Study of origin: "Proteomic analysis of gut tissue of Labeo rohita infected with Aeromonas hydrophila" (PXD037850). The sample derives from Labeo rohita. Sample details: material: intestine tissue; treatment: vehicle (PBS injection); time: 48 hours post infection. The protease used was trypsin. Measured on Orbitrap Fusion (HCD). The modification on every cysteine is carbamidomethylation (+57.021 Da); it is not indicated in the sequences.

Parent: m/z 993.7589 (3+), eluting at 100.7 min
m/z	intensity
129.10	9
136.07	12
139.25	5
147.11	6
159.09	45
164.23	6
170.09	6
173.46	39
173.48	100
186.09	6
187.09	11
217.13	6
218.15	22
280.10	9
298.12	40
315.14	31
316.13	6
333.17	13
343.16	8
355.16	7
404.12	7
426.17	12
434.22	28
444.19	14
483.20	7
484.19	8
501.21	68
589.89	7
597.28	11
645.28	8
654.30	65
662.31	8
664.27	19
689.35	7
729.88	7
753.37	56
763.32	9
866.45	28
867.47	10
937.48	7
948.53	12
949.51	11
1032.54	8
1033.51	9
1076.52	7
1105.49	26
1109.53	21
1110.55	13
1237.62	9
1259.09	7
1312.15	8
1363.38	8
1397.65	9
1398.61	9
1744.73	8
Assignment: [+42.0106]-SWQGYVDNLMSDGSCQDGAIVGYTDAK
Probability correct: 0.90
Modifications: acetylation on the N-terminus | Molecular formula: C126H187N33O47S2 | Theoretical neutral mass: 2978.2699 Da | Matched intensity: 62% | Backbone bonds with an ion: 17 of 26 | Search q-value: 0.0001 | Precursor neutral mass: 2978.255 Da | Stretches of unproven order: S1-W2, V6-L9, M10-S14, D17-G18
Matched peaks: 129.10 is y1-H2O | 136.07 is immonium Y | 147.11 is y1 | 159.09 is immonium W | 186.09 is internal QG | 218.15 is y2 | 298.12 is b2-H2O | 315.14 is internal WQ | 316.13 is b2 | 333.17 is y3 | 343.16 is internal DNL | 404.12 is internal CQD | 426.17 is b3-H2O | 434.22 is y4 | 444.19 is b3 | 483.20 is b4-H2O | 501.21 is b4 | 597.28 is y5 | 654.30 is y6 | 664.27 is b5 | 753.37 is y7 | 866.45 is y8 | 937.48 is y9 | 1105.49 is b9 | 1109.53 is y11 | 1237.62 is y12 | 1397.65 is y13